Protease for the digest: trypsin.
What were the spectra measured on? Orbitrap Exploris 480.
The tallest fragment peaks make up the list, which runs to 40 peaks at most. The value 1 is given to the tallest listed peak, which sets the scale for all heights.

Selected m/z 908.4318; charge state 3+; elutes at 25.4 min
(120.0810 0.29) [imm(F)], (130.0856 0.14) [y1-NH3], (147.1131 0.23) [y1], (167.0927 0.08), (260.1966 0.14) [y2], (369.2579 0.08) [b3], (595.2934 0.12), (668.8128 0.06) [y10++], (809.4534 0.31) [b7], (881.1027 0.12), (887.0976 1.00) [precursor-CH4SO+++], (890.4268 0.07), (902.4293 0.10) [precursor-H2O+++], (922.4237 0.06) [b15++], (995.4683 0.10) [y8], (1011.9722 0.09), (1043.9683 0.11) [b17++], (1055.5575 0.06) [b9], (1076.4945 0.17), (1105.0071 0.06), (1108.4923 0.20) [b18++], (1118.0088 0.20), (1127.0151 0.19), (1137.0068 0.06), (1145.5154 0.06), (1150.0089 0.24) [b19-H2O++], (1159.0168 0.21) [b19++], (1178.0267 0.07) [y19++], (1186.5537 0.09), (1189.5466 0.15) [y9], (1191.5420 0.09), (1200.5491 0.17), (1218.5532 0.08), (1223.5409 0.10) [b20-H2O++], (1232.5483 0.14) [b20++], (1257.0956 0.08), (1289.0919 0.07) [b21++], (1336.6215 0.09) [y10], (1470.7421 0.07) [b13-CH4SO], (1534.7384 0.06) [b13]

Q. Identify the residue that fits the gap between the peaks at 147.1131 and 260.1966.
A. The gap is 113.0835, which matches leucine or isoleucine (L/I), residue mass 113.0841.

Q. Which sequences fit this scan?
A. LVRPEVDVM(ox)C(cam)TAFH(cam)DNEETFLK (confidence 90%)

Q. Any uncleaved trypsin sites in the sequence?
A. None present.

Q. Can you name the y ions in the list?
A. y1, y2, y8, y9, y10 and y19.

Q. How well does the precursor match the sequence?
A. Taking 908.4316 as the calculated m/z, the error equals +0.2 ppm.